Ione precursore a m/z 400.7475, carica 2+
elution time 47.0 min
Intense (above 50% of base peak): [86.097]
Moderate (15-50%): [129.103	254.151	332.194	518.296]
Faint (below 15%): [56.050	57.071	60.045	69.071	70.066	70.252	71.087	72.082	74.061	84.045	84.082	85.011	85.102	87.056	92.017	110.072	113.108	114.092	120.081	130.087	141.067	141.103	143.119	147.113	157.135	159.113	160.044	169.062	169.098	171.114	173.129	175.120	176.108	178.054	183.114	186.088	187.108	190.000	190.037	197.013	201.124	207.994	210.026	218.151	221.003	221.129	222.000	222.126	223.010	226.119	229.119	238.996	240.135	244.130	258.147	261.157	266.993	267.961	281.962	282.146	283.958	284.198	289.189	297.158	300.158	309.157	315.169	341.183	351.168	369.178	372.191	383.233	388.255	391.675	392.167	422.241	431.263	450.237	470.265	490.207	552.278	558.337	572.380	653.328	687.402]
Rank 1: IDALVAAK - 95%
Molecular formula: C36H65N9O11
Calculated mass: 799.4804 Da
Precursor error: +0.1 ppm
Matched intensity: 42%
Cleavages seen: 7 of 7
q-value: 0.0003
Measured neutral mass: 799.480 Da
Explained peaks:
147.113: y(1)+
218.151: y(2)+
289.189: y(3)+
388.255: y(4)+
572.380: y(6)+
687.402: y(7)+
229.119: b(2)+
300.158: b(3)+
129.103: y(1)-H2O+
130.087: y(1)-NH3+
282.146: b(3)-H2O+
201.124: a(2)+
284.198: int(ALV)
72.082: immonium V
84.082: immonium K-NH3
86.097: immonium L/I

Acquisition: Digest: trypsin. Measurements were performed with Q Exactive as the instrument.